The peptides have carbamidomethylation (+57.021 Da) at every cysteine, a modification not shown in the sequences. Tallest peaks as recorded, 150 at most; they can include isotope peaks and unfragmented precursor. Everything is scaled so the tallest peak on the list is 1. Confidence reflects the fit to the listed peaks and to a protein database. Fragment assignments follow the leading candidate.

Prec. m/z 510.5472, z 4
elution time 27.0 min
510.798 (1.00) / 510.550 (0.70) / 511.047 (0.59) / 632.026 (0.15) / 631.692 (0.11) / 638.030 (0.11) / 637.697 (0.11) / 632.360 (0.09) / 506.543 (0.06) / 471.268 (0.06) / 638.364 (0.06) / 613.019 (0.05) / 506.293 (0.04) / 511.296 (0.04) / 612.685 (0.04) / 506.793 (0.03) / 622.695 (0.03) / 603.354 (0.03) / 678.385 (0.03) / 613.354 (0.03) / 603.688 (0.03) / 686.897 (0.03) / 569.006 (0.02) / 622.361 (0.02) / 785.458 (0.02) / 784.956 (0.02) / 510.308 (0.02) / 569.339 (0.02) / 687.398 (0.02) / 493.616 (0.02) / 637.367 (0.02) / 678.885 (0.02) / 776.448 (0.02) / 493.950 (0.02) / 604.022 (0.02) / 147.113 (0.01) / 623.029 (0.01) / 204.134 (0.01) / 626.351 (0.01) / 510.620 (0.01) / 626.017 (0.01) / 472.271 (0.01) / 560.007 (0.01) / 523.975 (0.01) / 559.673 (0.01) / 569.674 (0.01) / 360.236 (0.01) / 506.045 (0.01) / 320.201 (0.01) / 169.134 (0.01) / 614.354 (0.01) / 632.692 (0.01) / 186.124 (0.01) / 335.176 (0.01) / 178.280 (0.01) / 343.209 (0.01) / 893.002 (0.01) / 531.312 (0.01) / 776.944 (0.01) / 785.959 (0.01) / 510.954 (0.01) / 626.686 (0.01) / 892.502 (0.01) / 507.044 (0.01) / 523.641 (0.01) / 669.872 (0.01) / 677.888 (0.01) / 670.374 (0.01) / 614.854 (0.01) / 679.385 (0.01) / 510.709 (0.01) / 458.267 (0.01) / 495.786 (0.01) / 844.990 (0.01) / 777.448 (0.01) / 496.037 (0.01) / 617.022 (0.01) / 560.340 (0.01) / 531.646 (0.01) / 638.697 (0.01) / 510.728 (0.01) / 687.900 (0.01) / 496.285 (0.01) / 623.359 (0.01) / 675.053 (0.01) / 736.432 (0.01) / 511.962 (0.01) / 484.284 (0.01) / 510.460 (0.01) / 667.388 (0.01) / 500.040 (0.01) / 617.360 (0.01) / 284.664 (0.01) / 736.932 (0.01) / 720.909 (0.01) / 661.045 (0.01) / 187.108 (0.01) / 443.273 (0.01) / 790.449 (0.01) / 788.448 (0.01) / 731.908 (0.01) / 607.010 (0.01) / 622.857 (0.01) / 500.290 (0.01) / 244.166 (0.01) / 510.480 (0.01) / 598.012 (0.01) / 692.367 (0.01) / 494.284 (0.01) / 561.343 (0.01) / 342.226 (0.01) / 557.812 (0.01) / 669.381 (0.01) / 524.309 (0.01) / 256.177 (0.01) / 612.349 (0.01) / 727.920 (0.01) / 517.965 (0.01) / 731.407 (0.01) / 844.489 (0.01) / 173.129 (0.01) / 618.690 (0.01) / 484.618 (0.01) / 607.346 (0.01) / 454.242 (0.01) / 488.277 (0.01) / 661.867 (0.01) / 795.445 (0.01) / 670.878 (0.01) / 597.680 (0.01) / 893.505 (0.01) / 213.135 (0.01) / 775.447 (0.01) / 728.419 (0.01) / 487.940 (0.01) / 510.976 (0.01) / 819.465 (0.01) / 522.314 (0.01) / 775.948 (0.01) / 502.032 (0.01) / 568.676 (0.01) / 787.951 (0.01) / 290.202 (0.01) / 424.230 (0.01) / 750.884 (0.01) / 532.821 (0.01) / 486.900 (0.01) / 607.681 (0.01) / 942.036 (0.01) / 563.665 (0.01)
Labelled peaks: 147.11 = y1+ +K, 204.13 = y2+ +G, 335.18 = y3+ +M, 488.28 = y9++, 686.90 = y12++ +QLR, 458.27 = y12+++, 736.43 = y13++ +V, 784.96 = y14++ +P, 523.64 = y14+++, 892.50 = y16++ +SQ, 942.04 = y17++ +V, 256.18 = b2+ +RV, 343.21 = b3+ +S, 471.27 = b4+ +Q, 284.66 = b5++ +P, 667.39 = b6+ +V, 795.45 = b7+ +Q, 532.82 = b9++ +LR, 661.87 = b12++ +SGN, 493.62 = b13+++ +R, 531.31 = b14+++ +I, 569.01 = b15+++ +I, 612.69 = b16+++ +M, 631.69 = b17+++ +G, 186.12 = y2-H2O+, 187.11 = y2-NH3+, 557.81 = y10-NH3++, 677.89 = y12-H2O++, 678.39 = y12-NH3++, 727.92 = y13-NH3++, 776.45 = y14-NH3++, 454.24 = b4-NH3+, 731.41 = b13-NH3++, 787.95 = b14-NH3++, 844.49 = b15-NH3++, 443.27 = a4+, 506.05 = precursor-H2O++++, 506.29 = precursor-NH3++++, 510.55 = precursor++++, 472.27 = b4+ 13C, 493.95 = b13+++ 13C, 494.28 = b13+++ 13C2, 506.54 = precursor-NH3++++ 13C, 506.79 = precursor-NH3++++ 13C2, 507.04 = precursor-NH3++++ 13C3, 523.98 = y14+++ 13C, 524.31 = y14+++ 13C2, 531.65 = b14+++ 13C, 569.34 = b15+++ 13C, 569.67 = b15+++ 13C2, 613.02 = b16+++ 13C, 613.35 = b16+++ 13C2, 632.03 = b17+++ 13C, 632.36 = b17+++ 13C2, 632.69 = b17+++ 13C3, 678.89 = y12-NH3++ 13C, 679.39 = y12-NH3++ 13C2, 687.40 = y12++ 13C, 687.90 = y12++ 13C2, 728.42 = y13-NH3++ 13C, 731.91 = b13-NH3++ 13C, 736.93 = y13++ 13C, 776.94 = y14-NH3++ 13C, 777.45 = y14-NH3++ 13C2, 785.46 = y14++ 13C, 785.96 = y14++ 13C2, 788.45 = b14-NH3++ 13C, 844.99 = b15-NH3++ 13C, 893.00 = y16++ 13C, 893.51 = y16++ 13C2
Match: RVSQPVQLRSGNRIIMGK [99%]
Modifications: none
Molecular formula: C86H155N31O24S
Share of listed intensity explained: 44%
Bonds covered: 14 of 17
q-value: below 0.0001
Source protein: Kinesin-like protein KIF1B (KIF1B, O60333)
Protein positions: 611-628
Protein's organism: Homo sapiens
Order not shown by the fragments: L8-R9, S10-N12

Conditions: Organisms in this study: Homo sapiens and Mus musculus. The sample: genotype: JMJD5 wild type. Proteolysis was carried out with trypsin. Mass spectrometer: Orbitrap Fusion Lumos. Fragmentation method: HCD.